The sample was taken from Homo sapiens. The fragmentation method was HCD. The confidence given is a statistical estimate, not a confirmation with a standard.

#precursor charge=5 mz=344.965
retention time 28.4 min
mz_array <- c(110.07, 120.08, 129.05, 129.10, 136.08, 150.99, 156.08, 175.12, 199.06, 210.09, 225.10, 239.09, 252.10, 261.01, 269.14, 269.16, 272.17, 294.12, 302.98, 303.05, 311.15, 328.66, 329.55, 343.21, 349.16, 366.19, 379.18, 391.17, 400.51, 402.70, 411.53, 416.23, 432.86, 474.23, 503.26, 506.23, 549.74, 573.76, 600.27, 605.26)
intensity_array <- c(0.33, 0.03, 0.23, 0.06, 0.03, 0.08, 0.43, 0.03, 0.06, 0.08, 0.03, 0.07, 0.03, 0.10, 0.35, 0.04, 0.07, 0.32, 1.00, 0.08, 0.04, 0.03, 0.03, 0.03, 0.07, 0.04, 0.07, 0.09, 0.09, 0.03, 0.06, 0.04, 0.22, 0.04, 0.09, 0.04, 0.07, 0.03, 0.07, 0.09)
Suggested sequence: NGRPPTSHSM[Oxidation]HSFLH
Confidence in the match: confident, 99%
PTMs: oxidation on M10
Chemical formula: C73H109N25O22S
Monoisotopic mass: 1719.7900 Da
Matched intensity: 32%
Bond coverage: 8 of 14
Protein match: Cyclin-dependent kinase 17 (CDK17, Q00537)
Measured neutral mass: 1719.789 Da
Residues whose order the peaks leave open: N1-P4, H8-H11
Annotation:
156.08: y(1)
269.16: y(2)
416.23: y(3)
503.26: y(4)
506.23: y(8)(2+)
549.74: y(9)(2+)
600.27: y(10)(2+)
400.51: y(10)(3+)
432.86: y(11)(3+)
474.23: y(8)-64(2+)
311.15: b(3)-17
110.07: immonium H
120.08: immonium F